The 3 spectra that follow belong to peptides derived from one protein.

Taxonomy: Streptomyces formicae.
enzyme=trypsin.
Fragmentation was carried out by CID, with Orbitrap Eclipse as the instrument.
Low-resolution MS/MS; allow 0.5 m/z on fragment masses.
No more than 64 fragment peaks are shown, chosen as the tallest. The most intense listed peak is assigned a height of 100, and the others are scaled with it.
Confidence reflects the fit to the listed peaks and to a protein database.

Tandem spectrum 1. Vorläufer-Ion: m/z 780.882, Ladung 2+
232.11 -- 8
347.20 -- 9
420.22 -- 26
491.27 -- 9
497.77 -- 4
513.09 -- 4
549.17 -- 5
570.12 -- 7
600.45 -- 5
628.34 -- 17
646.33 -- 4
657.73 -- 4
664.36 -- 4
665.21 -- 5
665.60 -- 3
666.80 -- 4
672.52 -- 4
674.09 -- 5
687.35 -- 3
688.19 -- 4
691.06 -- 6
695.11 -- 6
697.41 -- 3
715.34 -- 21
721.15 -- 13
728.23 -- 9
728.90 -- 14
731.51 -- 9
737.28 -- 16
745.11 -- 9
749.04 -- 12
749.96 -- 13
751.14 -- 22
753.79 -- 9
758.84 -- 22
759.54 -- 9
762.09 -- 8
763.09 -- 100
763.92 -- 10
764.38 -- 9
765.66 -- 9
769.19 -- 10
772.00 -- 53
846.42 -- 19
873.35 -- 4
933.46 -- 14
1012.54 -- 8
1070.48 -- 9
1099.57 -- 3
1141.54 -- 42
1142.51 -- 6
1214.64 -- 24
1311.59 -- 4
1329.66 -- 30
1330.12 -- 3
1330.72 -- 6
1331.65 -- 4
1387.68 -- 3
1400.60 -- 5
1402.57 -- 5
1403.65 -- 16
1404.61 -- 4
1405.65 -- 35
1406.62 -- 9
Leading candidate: (tmtpro)-DAHSPTVSDDGR, 0.99
Peak identities:
  232.11 y2
  347.20 y3
  549.17 y5
  846.42 y8
  933.46 y9
  1070.48 y10
  1141.54 y11
  420.22 b1
  491.27 b2
  628.34 b3
  715.34 b4
  1012.54 b7
  1099.57 b8
  1214.64 b9
  1329.66 b10
  697.41 b4-H2O
  1311.59 b10-H2O
  600.45 a3
  687.35 a4
  772.00 precursor-H2O^2
  1142.51 y11 M+1

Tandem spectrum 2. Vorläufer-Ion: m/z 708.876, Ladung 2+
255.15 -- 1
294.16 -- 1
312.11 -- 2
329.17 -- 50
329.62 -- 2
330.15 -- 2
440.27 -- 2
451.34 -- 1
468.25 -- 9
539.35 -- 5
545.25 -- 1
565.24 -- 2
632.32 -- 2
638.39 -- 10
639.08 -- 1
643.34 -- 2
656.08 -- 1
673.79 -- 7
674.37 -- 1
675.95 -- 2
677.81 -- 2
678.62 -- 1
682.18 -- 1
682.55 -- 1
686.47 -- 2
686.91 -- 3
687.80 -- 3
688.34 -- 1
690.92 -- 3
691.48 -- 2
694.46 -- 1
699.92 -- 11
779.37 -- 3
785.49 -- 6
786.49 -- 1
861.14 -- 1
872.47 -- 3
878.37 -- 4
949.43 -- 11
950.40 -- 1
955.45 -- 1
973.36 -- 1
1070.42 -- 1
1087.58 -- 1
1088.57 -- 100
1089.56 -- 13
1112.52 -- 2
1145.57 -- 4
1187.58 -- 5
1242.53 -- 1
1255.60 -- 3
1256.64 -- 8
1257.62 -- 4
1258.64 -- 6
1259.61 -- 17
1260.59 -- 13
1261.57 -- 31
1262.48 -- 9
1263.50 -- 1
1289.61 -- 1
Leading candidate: (tmtpro)-YAVFSTDGPR, 0.99
Peak identities:
  329.17 y3
  779.37 y7
  878.37 y8
  949.43 y9
  468.25 b1
  539.35 b2
  638.39 b3
  785.49 b4
  872.47 b5
  1088.57 b7
  1145.57 b8
  699.92 precursor-H2O^2
  786.49 b4 M+1
  950.40 y9 M+1
  1089.56 b7 M+1

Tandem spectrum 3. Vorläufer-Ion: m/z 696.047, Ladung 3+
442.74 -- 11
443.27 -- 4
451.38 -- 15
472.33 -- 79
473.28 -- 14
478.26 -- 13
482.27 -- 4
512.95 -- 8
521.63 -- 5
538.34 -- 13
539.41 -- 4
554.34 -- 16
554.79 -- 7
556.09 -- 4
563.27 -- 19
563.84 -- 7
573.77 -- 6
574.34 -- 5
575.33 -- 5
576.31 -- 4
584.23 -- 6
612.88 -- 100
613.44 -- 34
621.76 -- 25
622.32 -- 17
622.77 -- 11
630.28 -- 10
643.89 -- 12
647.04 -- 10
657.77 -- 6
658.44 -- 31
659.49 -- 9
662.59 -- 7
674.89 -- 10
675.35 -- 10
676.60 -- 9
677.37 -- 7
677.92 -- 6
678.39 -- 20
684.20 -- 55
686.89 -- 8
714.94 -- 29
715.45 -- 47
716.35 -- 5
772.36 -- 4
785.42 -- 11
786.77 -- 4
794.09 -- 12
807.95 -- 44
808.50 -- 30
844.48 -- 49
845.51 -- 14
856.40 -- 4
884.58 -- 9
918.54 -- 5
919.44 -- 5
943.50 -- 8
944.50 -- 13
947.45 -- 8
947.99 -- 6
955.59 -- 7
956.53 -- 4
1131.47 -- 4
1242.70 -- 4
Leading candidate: (tmtpro)-YVAFVASTVEGWPTVR, 0.99
Peak identities:
  472.33 y4
  658.44 y5
  715.45 y6
  844.48 y7
  943.50 y8
  785.42 b4
  884.58 b5
  955.59 b6
  1242.70 b9
  621.76 b9^2
  714.94 b11^2
  807.95 b12^2
  612.88 b9-H2O^2
  473.28 y4 M+1
  659.49 y5 M+1
  716.35 y6 M+1
  845.51 y7 M+1

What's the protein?
WD40 domain protein beta Propeller (KY5_5701, A0A291QG87).

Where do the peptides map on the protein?
YVAFVASTVEGWPTVR (119-134), YAVFSTDGPR (173-182), DAHSPTVSDDGR (213-224).

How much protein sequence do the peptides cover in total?
Coverage: 38 of 422 residues, 9%.